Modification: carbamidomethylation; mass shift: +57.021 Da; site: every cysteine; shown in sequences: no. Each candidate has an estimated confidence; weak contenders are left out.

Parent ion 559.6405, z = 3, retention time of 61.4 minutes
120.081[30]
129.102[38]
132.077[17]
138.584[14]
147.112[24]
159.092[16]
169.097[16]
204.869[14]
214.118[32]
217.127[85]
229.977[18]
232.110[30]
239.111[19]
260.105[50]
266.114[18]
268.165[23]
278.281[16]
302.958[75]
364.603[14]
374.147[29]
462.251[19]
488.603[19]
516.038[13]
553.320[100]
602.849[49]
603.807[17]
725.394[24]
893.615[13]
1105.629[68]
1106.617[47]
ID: VNCVVPGIIKTDFSK
Probability correct: 90%
Molecular formula: C75H125N19O22S | Share of listed intensity explained: 46% | Cleavages seen: 6 of 14 | Neutral mass: 1675.900 Da | Residues whose order the peaks leave open: V1-N2, P6-I9, K10-S14
Interpreted peaks:
553.320,y10^2
1105.629,y10
602.849,y11^2
129.102,y1-H2O
214.118,b2
120.081,imm F
374.147,b3
725.394,y6
147.112,y1
268.165,int PGI
488.603,y13^3

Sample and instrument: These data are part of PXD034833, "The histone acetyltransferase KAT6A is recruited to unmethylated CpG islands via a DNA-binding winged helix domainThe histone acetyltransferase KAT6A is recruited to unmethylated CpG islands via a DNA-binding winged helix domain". Sampled organism(s): Homo sapiens. Experimental condition: strain: HEK293; material: cells; extract: FLAG immunoprecipitation. The protein sample was treated with trypsin for digestion. Data were collected with HCD fragmentation on Q Exactive HF.